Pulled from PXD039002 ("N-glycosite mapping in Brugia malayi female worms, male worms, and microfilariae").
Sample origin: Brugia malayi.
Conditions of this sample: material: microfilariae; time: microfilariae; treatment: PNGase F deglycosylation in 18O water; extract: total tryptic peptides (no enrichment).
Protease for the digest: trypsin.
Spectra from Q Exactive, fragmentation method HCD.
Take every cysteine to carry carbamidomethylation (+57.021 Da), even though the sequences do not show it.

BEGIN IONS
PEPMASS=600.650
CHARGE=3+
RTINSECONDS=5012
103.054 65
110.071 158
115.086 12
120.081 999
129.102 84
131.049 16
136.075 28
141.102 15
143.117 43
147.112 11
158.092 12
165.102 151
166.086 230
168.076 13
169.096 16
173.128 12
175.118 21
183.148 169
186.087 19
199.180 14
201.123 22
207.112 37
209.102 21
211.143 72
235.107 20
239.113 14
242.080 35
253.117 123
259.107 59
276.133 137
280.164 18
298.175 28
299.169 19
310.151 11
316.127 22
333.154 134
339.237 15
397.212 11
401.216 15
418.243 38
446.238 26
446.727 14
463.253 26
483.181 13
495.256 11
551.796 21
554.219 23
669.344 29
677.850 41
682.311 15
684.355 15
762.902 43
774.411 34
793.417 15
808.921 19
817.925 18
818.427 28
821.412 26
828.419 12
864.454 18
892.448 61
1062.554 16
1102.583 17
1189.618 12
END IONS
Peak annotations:
110.071 → imm(H)
120.081 → imm(F)
141.102 → AP-CO internal
158.092 → QG-CO internal
166.086 → y1
169.096 → AP internal
173.128 → IS-CO internal
183.148 → IP-CO internal
186.087 → QG internal
201.123 → IS internal
209.102 → HA internal
211.143 → IP internal
235.107 → y2-H2O
239.113 → TH internal
253.117 → y2
259.107 → b2-NH3
276.133 → b2
280.164 → PIS-H2O internal
298.175 → PIS internal
299.169 → QGI internal
310.151 → THA internal
316.127 → b3-NH3
333.154 → b3
339.237 → PLK internal
418.243 → a4
446.238 → b4
463.253 → y4
483.181 → DETH internal
669.344 → b12 2+
677.850 → y12 2+
684.355 → PLKDET internal
762.902 → y14 2+
774.411 → b14 2+
808.921 → b15-H2O 2+
817.925 → b15 2+
818.427 → b15 2+ isotope
ID: FQGIPLKDETHAPISF
Confidence: 85%
Could also be: other, 15%
Elemental formula: C84H126N20O24 | Monoisotopic mass: 1798.9254 Da | Bond coverage: 6 of 15 | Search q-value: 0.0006 | Source protein: ATP synthase subunit b (Bma-asb-1, A0A0H5S422) | Location: 62-77 | Species: Brugia malayi | Precursor neutral mass: 1798.928 Da